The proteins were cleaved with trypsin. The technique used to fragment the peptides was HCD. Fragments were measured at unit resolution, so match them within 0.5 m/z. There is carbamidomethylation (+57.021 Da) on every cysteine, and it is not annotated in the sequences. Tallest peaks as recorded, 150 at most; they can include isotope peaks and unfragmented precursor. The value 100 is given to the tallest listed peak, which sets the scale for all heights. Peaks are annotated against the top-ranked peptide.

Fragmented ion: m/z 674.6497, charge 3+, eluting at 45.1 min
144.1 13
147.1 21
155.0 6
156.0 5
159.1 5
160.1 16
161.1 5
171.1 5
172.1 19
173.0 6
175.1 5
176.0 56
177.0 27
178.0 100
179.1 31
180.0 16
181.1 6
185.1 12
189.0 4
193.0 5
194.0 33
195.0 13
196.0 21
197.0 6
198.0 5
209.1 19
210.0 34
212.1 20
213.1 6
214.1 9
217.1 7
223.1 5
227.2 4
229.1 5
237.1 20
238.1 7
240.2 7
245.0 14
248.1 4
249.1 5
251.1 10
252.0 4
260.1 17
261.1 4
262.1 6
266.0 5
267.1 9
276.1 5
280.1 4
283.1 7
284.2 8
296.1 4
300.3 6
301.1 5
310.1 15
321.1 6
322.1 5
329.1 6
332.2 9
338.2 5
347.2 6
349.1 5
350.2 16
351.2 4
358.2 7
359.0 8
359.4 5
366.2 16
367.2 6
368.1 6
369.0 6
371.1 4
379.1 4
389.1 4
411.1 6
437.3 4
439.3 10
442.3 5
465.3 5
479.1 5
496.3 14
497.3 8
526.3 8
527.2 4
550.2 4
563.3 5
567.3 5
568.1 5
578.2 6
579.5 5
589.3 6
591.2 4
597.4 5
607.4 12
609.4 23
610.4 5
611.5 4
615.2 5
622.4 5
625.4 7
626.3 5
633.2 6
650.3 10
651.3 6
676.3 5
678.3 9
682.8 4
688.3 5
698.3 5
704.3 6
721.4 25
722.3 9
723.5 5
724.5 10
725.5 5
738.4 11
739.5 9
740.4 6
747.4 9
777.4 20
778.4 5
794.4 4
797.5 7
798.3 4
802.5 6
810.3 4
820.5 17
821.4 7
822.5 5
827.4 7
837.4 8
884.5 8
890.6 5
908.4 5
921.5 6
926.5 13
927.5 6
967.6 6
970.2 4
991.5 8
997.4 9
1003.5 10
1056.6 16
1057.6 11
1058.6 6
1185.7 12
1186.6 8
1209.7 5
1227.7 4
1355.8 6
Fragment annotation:
ion	m/z
y1 +K	147.1
y2 +L	260.1
y4 +HV	496.3
y5 +I	609.4
y6 +D	724.5
y7 +C	884.5
y9 +GD	1056.6
y10 +E	1185.7
y12(2+) +AV	678.3
b1 +[+43.0058]-Q	172.1
b7	837.4
b2-17	283.1
b6-17	721.4
b7-17	820.5
a1	144.1
y5 iso1	610.4
b6-17 iso1	722.3
y6 iso1	725.5
b7-17 iso1	821.4
y9 iso1	1057.6
y10 iso1	1186.6
Potential peptides:
* [+43.0058]-QQTEHAVEGDCDIHVLK | 0.90
Modifications: carbamylation on the N-terminus | Molecular formula: C83H132N26O31S | Mass error: +0.0 ppm | Intensity explained: 19% | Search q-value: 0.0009 | Precursor neutral mass: 2020.927 Da